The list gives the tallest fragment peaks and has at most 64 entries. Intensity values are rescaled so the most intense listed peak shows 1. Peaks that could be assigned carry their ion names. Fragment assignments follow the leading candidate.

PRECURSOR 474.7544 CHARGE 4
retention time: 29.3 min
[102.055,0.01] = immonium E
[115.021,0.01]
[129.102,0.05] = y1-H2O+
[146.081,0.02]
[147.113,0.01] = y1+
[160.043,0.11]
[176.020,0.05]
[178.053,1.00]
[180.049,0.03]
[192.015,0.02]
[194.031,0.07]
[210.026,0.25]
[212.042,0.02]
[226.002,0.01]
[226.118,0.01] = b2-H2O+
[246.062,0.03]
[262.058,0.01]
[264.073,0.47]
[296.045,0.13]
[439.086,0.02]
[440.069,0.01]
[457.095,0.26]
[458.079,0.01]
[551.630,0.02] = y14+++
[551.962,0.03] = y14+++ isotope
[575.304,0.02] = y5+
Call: DKPLLEKSHC[Carbamidomethyl]IAEVEK (about even, 60%)
Precursor neutral mass: 1894.988 Da

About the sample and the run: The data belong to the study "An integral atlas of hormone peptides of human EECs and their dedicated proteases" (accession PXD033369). The sample was sourced from Homo sapiens. Sample details: genotype: wild type. Digestion: none; peptides measured without protease treatment. Data were collected on Orbitrap Exploris 480.